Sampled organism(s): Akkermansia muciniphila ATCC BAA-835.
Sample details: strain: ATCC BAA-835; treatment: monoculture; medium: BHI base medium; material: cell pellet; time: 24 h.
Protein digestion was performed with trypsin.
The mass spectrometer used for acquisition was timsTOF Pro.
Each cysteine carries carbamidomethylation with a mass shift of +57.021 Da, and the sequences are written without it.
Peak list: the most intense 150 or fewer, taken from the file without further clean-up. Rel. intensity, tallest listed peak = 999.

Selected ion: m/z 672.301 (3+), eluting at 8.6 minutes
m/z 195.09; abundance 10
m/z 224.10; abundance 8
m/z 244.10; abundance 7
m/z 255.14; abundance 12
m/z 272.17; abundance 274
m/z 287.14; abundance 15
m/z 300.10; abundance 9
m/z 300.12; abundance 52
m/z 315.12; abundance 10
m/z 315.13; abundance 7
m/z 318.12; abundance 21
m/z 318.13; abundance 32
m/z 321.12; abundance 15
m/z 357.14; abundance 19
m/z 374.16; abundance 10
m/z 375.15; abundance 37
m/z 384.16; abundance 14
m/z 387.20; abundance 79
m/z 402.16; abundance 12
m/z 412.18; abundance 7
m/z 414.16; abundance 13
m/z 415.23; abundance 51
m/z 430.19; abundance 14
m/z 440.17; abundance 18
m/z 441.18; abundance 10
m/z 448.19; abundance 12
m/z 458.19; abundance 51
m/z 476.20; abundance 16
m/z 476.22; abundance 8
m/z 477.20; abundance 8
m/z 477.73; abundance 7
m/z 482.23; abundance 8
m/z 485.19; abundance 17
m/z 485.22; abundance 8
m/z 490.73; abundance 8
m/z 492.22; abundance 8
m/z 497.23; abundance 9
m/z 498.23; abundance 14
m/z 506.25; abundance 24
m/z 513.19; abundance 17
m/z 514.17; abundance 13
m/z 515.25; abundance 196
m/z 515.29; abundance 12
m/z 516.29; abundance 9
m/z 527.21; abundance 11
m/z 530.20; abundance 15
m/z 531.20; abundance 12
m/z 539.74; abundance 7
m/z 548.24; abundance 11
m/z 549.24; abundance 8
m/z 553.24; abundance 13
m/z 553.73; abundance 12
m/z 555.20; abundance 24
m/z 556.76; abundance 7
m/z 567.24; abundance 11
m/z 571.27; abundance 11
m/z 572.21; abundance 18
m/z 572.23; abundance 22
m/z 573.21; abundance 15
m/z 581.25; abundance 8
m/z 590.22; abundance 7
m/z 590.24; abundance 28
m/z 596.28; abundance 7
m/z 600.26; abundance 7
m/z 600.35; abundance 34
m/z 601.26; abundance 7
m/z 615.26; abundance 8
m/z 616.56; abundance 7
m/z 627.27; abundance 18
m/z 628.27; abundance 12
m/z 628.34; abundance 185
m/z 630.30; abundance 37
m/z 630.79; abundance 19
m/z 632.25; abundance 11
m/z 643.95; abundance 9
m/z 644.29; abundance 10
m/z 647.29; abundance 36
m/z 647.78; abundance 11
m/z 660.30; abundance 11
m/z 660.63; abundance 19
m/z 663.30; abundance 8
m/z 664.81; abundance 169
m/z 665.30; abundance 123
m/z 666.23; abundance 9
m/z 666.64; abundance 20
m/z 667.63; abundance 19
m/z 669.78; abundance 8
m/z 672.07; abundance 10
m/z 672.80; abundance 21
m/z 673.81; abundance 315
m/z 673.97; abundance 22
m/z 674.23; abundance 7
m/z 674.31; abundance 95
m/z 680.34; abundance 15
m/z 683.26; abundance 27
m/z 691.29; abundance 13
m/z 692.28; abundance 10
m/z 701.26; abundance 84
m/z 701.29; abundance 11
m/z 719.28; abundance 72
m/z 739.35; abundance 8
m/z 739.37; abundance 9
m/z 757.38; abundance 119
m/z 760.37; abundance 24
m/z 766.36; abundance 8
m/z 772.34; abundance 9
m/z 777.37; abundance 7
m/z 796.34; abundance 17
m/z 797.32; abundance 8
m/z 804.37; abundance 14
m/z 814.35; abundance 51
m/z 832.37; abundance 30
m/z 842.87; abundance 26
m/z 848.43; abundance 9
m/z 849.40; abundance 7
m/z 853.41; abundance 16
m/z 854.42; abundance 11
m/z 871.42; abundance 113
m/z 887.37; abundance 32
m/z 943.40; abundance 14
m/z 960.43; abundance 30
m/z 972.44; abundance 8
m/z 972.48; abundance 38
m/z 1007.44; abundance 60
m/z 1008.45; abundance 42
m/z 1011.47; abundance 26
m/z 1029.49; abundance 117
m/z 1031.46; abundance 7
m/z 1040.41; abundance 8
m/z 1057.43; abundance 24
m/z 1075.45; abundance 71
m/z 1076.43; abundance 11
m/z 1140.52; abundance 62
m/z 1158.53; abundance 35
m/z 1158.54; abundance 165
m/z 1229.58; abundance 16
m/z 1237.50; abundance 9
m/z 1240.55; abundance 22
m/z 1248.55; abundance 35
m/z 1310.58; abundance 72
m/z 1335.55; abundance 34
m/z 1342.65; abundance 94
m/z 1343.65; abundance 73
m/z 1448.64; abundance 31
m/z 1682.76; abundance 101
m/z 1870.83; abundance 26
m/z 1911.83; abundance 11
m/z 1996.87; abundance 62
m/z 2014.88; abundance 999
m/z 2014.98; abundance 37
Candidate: SGSTPHLPACSCCGKPGNK
Estimated probability: 0.90
Modifications: only the fixed ones
Molecular formula: C80H131N27O28S3
Intensity explained: 26%
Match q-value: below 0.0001
From protein: ATP-dependent Clp protease ATP-binding subunit ClpX (clpX, B2UQZ1)
Species: Akkermansia muciniphila
Precursor neutral mass: 2013.881 Da
Order not fixed by the main ion series: S1-G2, S3-T4, G14-K15, P16-K19
Explained peaks: [(315.13, "b4-H2O+"), (412.18, "b5-H2O+"), (415.23, "y4+"), (430.19, "b5+"), (548.24, "b11++"), (567.24, "b6+"), (600.35, "y6+"), (680.34, "b7+"), (760.37, "y7+"), (777.37, "b8+"), (848.43, "b9+"), (1007.44, "y9+"), (1008.45, "y9+ 13C"), (1237.50, "b12-H2O+"), (1335.55, "y12+"), (1448.64, "y13+"), (1682.76, "y15+"), (1870.83, "y17+"), (2014.88, "p+")]